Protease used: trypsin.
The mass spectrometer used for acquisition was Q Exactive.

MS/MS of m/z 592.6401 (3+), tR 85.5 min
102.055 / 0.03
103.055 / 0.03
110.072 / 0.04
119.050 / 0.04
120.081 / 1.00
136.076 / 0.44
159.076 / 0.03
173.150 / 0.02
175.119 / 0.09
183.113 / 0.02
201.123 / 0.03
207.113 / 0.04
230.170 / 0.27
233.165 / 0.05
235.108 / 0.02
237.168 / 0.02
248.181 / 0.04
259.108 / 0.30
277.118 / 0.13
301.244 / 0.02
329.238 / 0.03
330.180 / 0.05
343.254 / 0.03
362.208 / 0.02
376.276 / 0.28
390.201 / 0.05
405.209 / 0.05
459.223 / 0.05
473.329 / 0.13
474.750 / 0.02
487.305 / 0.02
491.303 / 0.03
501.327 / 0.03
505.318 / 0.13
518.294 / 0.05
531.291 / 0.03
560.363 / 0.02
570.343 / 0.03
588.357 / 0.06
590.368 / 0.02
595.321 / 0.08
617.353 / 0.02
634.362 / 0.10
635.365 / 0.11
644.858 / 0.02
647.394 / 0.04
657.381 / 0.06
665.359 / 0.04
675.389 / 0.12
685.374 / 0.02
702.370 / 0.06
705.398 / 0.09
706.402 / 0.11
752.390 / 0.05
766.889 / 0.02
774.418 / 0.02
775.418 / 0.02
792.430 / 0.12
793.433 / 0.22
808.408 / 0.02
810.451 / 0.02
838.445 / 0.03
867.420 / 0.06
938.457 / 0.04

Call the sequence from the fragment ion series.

From precursor m/z 592.6401 and charge 3+, the neutral mass comes to 1774.898 Da.

Starting from water plus a proton (19.018), the y series reads from the C-terminus:
y1 175.119: +156.101 = R
y3 405.209: +230.090 = maybe E + T, or M + V; order not shown
y4 518.294: +113.085 = L/I
y5 665.359: +147.065 = F
y6 752.390: +87.031 = S
y7 867.420: +115.030 = D
y8 938.457: +71.037 = A
Step from the final y ion to the whole peptide (MH+): 837.45 = a stretch of undetermined residues

b series read N-terminus first; origin at a proton (1.007):
b1 343.254: +342.247 = L/I with the terminal +229.16
b3 501.327: +158.073 = maybe A + S, or G + T; order not shown
b4 588.357: +87.030 = S
b5 675.389: +87.032 = S
b6 838.445: +163.056 = Y

Together the steps give (tmt)-L[gap 158.073]SSYADSFL[gap 230.090]R, with each open stretch written as its mass. Each L may be isoleucine.

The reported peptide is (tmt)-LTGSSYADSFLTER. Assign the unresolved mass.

Gap 158.073 -> TG (158.069)
Gap 230.090 -> TE (230.090)
Total: 1774.894 Da calculated, 1774.898 Da from the precursor.

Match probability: 0.99
Ions assigned:
y1 +R 175.119
y3 +TE 405.209
y4 +L 518.294
y5 +F 665.359
y6 +S 752.390
y7 +D 867.420
y8 +A 938.457
b1 +(tmt)-L 343.254
b3 +TG 501.327
b4 +S 588.357
b5 +S 675.389
b6 +Y 838.445
b4-H2O 570.343
b5-H2O 657.381
a3 473.329
a4 560.363
a5 647.394
a6 810.451
internal TG 159.076
internal YA-CO 207.113
internal YA 235.108
internal FLT 362.208
imm(E) 102.055
imm(F) 120.081
imm(Y) 136.076
cleaved tag 230.170